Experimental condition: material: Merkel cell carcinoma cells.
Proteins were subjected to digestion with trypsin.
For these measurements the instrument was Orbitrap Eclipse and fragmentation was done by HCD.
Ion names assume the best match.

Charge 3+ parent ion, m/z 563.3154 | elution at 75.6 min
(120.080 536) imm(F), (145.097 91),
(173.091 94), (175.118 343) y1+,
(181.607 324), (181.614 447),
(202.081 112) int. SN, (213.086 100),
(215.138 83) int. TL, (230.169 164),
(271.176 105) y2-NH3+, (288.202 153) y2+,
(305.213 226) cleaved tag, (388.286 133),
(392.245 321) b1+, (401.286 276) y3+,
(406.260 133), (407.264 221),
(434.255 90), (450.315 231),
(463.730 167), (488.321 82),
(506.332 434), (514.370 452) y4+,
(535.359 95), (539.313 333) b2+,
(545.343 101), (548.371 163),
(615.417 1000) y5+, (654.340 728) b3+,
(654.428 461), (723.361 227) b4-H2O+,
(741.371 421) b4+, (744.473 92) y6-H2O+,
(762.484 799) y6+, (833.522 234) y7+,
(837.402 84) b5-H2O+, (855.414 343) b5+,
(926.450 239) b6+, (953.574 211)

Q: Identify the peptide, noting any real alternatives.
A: [TMTpro]-SFDSNAFTLLLR
Probability: 0.99

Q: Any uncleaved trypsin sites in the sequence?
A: The peptide contains none.

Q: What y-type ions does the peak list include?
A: y1, y2, y3, y4, y5, y6 and y7.

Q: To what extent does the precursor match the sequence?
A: Computed m/z 563.3161, giving -1.3 ppm error.

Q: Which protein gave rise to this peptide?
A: COMM domain-containing protein 3 (COMMD3, Q9UBI1), residues 19 to 30.